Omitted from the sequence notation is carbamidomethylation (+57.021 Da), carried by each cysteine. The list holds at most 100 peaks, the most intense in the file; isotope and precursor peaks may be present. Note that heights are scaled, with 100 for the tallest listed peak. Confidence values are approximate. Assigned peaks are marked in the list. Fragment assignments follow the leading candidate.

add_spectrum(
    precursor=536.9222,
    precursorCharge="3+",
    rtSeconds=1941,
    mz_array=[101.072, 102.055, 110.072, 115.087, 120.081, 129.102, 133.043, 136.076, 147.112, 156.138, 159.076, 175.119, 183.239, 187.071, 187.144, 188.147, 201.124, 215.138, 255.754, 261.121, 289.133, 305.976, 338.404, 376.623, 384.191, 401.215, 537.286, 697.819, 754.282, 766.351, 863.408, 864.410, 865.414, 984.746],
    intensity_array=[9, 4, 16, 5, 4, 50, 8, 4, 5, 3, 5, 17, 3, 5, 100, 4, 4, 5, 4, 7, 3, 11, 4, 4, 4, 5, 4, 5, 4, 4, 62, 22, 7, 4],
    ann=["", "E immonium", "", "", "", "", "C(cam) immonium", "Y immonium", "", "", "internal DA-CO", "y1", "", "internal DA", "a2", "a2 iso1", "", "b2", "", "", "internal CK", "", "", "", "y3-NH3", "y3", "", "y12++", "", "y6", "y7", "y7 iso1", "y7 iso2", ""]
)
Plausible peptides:
- TIDAGCKPYMAPER: probable
Elemental formula: C68H109N19O22S2
Intensity explained: 65%
Backbone bonds with an ion: 5 of 13
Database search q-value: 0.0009
Neutral mass: 1607.745 Da

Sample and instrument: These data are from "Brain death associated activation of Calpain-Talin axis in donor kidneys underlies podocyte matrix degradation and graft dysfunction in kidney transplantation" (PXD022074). Sample organism: Homo sapiens. The sample: run type: fraction series; material: kidney cortex biopsy, pooled; fraction: gel slice 16. Proteins were digested with trypsin. Instrument of acquisition: Q Exactive HF.